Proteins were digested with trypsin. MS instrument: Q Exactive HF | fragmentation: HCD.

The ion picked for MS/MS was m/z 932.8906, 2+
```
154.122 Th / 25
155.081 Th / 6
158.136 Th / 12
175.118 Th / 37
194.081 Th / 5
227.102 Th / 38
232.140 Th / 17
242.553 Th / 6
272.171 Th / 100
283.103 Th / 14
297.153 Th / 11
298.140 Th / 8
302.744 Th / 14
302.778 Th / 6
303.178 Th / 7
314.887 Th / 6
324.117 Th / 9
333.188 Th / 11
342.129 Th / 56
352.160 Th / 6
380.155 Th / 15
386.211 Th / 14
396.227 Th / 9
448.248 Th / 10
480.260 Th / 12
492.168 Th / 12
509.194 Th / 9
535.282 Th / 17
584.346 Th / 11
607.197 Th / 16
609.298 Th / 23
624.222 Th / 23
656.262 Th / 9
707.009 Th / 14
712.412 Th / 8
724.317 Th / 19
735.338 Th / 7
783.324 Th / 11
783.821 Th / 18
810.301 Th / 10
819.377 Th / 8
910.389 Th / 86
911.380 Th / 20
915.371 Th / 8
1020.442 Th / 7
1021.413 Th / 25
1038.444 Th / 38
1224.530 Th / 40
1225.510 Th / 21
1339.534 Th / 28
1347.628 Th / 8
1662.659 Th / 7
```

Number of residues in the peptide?
16 residues.

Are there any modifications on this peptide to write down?
No, nothing to report.

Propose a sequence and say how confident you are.
QGNPEDWQGEDEFTGR
ID confidence: 0.99
Next best: -

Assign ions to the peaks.
175.118  y1
227.102  int PE
232.140  y2
283.103  b3-NH3
324.117  int PED-H2O
333.188  y3
342.129  int PED
380.155  b4-NH3
480.260  y4
509.194  b5-NH3
609.298  y5
624.222  b6-NH3
656.262  int PEDWQ
724.317  y6
783.324  y13²⁺
783.821  y13²⁺ iso1
810.301  b7-NH3
910.389  y8
1020.442  y9-H2O
1021.413  y9-NH3
1038.444  y9
1224.530  y10
1339.534  y11
1662.659  y14-NH3

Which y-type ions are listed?
y1, y2, y3, y4, y5, y6, y8, y9, y10, y11 and y13.

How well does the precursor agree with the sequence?
+0.4 ppm, based on a calculated m/z of 932.8903.

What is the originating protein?
GYF domain-containing protein (CHLRE_17g738850v5, A0A2K3CRK8), residues 190 to 205.